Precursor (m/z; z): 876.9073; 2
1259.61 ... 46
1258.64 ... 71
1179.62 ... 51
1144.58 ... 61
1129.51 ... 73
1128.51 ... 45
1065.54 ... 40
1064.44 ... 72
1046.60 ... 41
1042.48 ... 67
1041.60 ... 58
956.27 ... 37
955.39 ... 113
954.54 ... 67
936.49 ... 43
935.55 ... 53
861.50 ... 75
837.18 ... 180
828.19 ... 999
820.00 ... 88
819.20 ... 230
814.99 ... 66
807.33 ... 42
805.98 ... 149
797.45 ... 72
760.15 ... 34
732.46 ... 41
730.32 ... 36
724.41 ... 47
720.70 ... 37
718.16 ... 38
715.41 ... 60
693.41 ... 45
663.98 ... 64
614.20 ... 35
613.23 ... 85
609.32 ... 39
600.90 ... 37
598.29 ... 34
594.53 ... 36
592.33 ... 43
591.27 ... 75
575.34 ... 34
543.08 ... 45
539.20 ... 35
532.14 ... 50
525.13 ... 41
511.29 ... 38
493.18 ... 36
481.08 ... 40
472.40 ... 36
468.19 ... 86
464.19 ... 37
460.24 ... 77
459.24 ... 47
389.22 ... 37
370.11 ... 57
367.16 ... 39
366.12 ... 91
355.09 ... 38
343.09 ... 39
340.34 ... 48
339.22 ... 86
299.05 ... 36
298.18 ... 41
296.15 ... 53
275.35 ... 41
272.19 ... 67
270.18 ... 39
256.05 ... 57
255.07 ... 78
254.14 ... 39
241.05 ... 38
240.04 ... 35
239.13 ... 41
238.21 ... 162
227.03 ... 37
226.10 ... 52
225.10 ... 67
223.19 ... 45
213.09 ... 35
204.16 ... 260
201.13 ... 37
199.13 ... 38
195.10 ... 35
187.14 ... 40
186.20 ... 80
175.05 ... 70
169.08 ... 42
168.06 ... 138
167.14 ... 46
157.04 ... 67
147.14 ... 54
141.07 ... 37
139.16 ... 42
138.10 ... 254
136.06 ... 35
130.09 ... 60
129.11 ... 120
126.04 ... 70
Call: RLSHDET[Phospho]NIFSTPR (0.50); or RLS[Phospho]HDETNIFSTPR (0.45)
Localization is not certain.
Source protein: Probable G-protein coupled receptor 162 (Gpr162, Q3UN16)
Taxon: Mus musculus
Ions assigned (top candidate): 129.11 a(1), 175.05 y(1), 254.14 y(2)-18, 270.18 b(2), 272.19 y(2), 339.22 b(3)-18, 460.24 y(4), 468.19 b(8)-98^2, 591.27 b(5)-18, 609.32 b(5), 828.19 p-98^2, 935.55 b(8)-98, 1046.60 y(9)-98, 1128.51 b(9)-18, 1129.51 b(9)-17, 1144.58 y(9)

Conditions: Organism: Mus musculus. Instrument: Orbitrap Fusion Lumos. The fragment scans are low resolution (about ±0.5 m/z).